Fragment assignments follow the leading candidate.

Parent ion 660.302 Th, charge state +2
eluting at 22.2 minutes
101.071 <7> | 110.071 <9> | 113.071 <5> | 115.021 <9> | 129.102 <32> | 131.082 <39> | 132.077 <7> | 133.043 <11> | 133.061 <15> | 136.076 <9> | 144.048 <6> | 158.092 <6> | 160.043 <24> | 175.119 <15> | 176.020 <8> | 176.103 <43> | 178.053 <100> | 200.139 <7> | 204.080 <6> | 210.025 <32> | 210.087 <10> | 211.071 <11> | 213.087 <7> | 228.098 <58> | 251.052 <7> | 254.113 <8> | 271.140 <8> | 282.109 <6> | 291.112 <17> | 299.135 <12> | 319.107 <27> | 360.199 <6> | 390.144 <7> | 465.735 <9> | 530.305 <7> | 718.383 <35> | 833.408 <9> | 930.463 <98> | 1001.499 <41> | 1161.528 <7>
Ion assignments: 930.463: y9+, 1001.499: y10+, 131.082: a1+, 718.383: y7+, 319.107: b2+, 291.112: a2+, 175.119: y1+, 133.043: C(cam) immonium, 465.735: y9++, 833.408: y8+, 1161.528: y11+, 530.305: y5+, 390.144: b3+, 213.087: internal-PD, 158.092: y1-NH3+, 360.199: y3+
Leading candidate: [Carbamidomethyl]-TC[Carbamidomethyl]APDSTGLANR
Confidence: leaning, 70%
Not ruled out: none of these [doubtful, 30%]
Precursor neutral mass: 1318.589 Da

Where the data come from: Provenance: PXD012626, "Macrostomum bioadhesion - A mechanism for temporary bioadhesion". The sample material stems from Macrostomum lignano. Sample details: strain: DV1; material: adhesive footprints. Cleaved with trypsin. Run on Q Exactive, fragmented with HCD.